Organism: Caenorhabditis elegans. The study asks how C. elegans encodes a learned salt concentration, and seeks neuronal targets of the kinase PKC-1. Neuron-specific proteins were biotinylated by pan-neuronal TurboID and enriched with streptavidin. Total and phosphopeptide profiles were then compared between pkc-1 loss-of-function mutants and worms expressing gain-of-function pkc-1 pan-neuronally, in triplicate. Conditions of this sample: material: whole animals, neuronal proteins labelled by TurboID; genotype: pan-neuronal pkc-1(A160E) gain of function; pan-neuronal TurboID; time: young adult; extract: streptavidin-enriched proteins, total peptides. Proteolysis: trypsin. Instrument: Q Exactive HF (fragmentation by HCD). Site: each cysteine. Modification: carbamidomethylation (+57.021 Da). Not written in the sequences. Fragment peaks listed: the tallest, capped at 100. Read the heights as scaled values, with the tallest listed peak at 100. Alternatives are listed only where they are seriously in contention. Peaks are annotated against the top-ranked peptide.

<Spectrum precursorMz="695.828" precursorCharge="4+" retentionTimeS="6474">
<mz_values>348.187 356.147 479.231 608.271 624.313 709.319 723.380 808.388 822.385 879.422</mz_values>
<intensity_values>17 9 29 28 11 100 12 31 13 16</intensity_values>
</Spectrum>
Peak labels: 348.187 (y3 +NSK) | 479.231 (y4 +M) | 608.271 (y5 +E) | 709.319 (y6 +T) | 808.388 (y7 +V) | 879.422 (y8 +A) | 624.313 (b6) | 723.380 (b7 +V) | 356.147 (int. PEE)
Sequence: SKGFGFVCFEKPEEATSAVTEMNSK
Assignment confidence: 90%
Modified residues: only the fixed ones | Explained intensity: 95% | Backbone bonds with an ion: 8 of 24 | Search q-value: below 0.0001 | Residues whose order the peaks leave open: S1-F6, C8-S17, N23-K25